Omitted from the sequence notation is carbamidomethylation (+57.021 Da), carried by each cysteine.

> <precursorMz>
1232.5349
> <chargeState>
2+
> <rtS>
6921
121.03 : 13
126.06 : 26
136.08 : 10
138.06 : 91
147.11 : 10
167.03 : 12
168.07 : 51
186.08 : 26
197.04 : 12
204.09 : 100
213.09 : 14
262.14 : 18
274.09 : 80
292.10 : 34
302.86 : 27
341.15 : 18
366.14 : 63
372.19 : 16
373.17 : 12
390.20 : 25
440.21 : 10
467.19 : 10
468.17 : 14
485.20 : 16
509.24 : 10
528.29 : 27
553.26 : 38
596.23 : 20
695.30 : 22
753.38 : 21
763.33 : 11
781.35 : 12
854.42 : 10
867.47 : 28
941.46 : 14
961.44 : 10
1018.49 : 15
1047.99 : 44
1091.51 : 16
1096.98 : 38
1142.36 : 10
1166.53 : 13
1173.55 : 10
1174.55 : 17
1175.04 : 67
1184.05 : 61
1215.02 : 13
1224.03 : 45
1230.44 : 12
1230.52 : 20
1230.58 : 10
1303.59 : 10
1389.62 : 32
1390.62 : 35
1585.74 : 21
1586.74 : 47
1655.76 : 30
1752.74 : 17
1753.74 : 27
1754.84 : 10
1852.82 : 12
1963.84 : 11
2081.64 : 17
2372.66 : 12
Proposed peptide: QGSPDQVS(ph)PVSEMTSTSLYQDK
ID confidence: 0.99
Molecular formula: C99H159N26O43PS; Theoretical neutral mass: 2463.0513 Da; Bonds covered: 12 of 21; From protein: Microtubule-associated protein 1B (MAP1B, P46821); Residues whose order the peaks leave open: Q1-D5, Q6-V7, P9-V10, S11-E12, M13-T14, S17-L18
Identified fragments:
147.11: y_1
262.14: y_2
390.20: y_3
553.26: y_4
753.38: y_6
854.42: y_7
941.46: y_8
1173.55: y_10
1389.62: y_12
1585.74: y_14
1752.74: y_15
485.20: b_5
372.19: y_3-H2O
373.17: y_3-NH3
467.19: b_5-H2O
468.17: b_5-NH3
596.23: b_6-NH3
695.30: b_7-NH3
781.35: b_8-H3PO4
341.15: PDQ internal
440.21: PDQV internal
136.08: imm. Y
1390.62: y_12 isotope
1753.74: y_15 isotope

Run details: The sample originates from Homo sapiens. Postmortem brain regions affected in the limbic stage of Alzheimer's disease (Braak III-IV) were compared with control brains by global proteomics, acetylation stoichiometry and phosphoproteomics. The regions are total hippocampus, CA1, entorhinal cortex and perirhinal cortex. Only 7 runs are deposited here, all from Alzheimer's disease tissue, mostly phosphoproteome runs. Experimental condition: material: brain tissue, entorhinal cortex; clinical group: Alzheimer's disease (Braak stage III-IV); extract: Fe(III)-IMAC phosphopeptide enrichment. Digestion enzyme: trypsin. Acquisition: HCD on Q Exactive HF.